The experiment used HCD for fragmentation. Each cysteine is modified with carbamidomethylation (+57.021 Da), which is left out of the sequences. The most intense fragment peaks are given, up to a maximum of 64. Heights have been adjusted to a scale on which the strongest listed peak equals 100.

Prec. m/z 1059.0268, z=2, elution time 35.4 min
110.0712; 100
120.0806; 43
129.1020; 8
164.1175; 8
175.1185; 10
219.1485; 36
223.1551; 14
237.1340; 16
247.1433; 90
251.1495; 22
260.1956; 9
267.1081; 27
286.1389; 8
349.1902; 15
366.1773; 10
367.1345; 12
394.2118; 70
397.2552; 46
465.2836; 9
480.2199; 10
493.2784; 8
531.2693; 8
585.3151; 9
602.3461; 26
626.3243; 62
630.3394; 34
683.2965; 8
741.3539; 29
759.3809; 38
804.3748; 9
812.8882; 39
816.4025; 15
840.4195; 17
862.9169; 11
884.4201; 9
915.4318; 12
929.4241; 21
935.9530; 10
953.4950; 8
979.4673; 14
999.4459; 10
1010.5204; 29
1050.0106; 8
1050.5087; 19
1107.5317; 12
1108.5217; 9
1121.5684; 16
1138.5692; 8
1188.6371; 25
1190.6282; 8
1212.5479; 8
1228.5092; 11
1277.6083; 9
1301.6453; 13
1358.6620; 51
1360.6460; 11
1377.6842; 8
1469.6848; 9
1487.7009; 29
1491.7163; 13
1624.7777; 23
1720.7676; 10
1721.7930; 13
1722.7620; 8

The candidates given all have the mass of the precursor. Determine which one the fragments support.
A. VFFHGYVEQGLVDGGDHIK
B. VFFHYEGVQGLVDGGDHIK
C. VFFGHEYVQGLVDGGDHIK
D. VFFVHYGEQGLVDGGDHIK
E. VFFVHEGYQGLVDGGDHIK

VFFVHEGYQGLVDGGDHIK, listed as E.

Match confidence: 99%
Assigned peaks:
y2+: 260.1956
y3+: 397.2552
y6+: 626.3243
y7+: 741.3539
y8+: 840.4195
y9+: 953.4950
y10+: 1010.5204
y11+: 1138.5692
y12+: 1301.6453
y13+: 1358.6620
y14+: 1487.7009
y15+: 1624.7777
y15++: 812.8882
y17++: 935.9530
b2+: 247.1433
b3+: 394.2118
b4+: 493.2784
b5+: 630.3394
b6+: 759.3809
b7+: 816.4025
b8+: 979.4673
b9+: 1107.5317
b11+: 1277.6083
b13+: 1491.7163
b16+: 1720.7676
b17++: 929.4241
y1-H2O+: 129.1020
y11-NH3+: 1121.5684
y14-H2O+: 1469.6848
y15-NH3++: 804.3748
a2+: 219.1485
a4+: 465.2836
a5+: 602.3461
prec-H2O++: 1050.0106
prec-NH3++: 1050.5087
int HI-CO: 223.1551
int VH: 237.1340
int HI: 251.1495
int HE: 267.1081
int VHE: 366.1773
int GGDH: 367.1345
int FFVH: 531.2693
imm H: 110.0712
imm F: 120.0806